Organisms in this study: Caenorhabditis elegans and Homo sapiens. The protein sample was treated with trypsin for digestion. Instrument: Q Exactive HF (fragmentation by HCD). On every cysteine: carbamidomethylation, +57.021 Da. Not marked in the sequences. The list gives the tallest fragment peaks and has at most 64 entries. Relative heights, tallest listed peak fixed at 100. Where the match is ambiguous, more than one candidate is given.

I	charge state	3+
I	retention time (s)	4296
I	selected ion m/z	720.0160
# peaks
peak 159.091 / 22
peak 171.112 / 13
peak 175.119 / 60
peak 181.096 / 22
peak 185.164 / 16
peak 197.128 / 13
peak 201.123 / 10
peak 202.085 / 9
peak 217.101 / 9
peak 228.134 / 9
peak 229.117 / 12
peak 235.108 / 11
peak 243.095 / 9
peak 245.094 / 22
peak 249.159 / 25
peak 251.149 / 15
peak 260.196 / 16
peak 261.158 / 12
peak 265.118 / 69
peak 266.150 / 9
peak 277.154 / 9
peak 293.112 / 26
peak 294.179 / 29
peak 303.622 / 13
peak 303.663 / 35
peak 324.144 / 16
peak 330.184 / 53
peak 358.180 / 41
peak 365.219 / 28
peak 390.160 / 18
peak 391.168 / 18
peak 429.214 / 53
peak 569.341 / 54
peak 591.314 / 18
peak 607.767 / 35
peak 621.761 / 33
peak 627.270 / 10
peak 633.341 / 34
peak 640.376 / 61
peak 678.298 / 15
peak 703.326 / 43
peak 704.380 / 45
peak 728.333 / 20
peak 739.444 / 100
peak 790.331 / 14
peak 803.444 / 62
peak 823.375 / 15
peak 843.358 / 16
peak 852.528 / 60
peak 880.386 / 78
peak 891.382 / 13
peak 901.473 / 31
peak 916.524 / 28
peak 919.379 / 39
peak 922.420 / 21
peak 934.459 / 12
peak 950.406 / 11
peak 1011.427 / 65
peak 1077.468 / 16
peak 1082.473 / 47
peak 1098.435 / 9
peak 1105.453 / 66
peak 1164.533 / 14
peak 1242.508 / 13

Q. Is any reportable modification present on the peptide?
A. Yes, namely oxidation on M14.

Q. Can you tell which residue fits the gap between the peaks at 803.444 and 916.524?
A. Gap: 113.080 | Match: leucine or isoleucine (L/I) | Residue mass: 113.084

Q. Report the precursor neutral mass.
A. M = (m/z − 1.00728) × 3 = 2157.026 Da.

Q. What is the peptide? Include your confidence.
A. YEPERDEWHLVAPM(+15.99)LTR
Posterior probability: 99%
Next best: none in contention

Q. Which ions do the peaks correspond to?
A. 739.444 (y7-CH4SO), 265.118 (a2), 1105.453 (b8), 803.444 (y7), 640.376 (y6-CH4SO), 852.528 (y8-CH4SO), 175.119 (y1), 569.341 (y5-CH4SO), 429.214 (int APM(+15.99)L), 704.380 (y6), 358.180 (int PM(+15.99)L), 919.379 (b7), 633.341 (y5), 621.761 (b9^2), 916.524 (y8), 293.112 (b2), 159.091 (immonium W), 390.160 (b3), 678.298 (b10^2), 790.331 (b6), 1242.508 (b9), 891.382 (a7), 627.270 (int PERDE)

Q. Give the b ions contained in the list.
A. b2, b3, b6, b7, b8, b9 and b10.